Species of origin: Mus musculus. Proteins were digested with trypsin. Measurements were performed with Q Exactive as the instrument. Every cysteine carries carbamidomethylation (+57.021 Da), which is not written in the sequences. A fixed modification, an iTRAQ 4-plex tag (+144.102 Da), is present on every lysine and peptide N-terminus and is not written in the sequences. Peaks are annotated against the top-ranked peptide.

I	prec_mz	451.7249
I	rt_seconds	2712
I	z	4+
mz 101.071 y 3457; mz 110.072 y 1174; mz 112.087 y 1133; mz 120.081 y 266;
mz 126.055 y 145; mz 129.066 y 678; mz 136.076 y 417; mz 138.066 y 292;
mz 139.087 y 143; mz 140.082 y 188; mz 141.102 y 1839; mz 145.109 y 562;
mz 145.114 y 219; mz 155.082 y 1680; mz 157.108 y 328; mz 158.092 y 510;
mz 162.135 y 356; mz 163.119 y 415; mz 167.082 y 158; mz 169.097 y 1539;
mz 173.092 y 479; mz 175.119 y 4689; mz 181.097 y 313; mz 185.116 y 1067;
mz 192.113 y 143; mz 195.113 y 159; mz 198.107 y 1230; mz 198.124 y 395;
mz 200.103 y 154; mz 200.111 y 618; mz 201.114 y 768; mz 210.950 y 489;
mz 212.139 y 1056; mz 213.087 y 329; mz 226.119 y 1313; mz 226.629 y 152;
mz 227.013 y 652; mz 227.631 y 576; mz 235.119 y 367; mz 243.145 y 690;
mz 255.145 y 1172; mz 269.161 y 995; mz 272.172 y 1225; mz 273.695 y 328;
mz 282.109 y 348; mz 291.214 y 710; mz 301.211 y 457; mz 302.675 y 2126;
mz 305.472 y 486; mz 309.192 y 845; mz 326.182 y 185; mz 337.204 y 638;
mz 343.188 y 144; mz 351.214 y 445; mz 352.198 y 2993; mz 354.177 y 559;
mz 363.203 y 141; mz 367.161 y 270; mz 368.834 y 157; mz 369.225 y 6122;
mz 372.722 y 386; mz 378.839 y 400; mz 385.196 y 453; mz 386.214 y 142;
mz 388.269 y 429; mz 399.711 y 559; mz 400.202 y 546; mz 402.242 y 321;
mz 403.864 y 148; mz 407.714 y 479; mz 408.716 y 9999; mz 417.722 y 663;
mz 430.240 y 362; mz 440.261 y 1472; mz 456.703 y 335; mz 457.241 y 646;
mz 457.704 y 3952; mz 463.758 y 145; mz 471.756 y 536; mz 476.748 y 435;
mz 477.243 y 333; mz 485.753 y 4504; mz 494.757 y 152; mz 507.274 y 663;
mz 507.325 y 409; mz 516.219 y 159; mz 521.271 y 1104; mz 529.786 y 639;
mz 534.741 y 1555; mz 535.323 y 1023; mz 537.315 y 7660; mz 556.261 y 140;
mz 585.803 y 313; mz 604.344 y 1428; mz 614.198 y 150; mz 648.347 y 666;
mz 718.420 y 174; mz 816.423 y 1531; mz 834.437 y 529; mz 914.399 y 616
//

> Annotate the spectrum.
y1 at 175.119, y2 at 272.172, y3 at 369.225, y3(2+) at 185.116, y4 at 440.261, y5 at 537.315, y5(2+) at 269.161, b1 at 301.211, b3 at 535.323, b6 at 914.399, b6(2+) at 457.704, b6(3+) at 305.472, b8(2+) at 534.741, y1-H2O at 157.108, y1-NH3 at 158.092, y2-NH3 at 255.145, y3-H2O at 351.214, y3-NH3 at 352.198, y6-NH3 at 648.347, b4-H3PO4 at 604.344, b4-H3PO4(2+) at 302.675, b6-H3PO4 at 816.423, b6-H3PO4(2+) at 408.716, b7-H3PO4(2+) at 457.241, b8-H3PO4(2+) at 485.753, b9-H3PO4(2+) at 521.271, a3 at 507.325, internal-GA at 129.066, internal-PA-CO at 141.102, internal-PG at 155.082, internal-PA at 169.097, internal-PP at 195.113, internal-QP-CO at 198.124, internal-AQ at 200.103, internal-PD at 213.087, internal-QP at 226.119, internal-PH at 235.119, internal-PGAQ at 354.177, internal-PAPP at 363.203, internal-PDPG at 367.161, internal-PHS(+79.97)PD at 614.198, imm(Q) at 101.071, imm(H) at 110.072, imm(R-NH3) at 112.087, tag ion at 145.109

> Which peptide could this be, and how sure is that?
RPHS(+79.97)PDPGAQPAPPR [confident]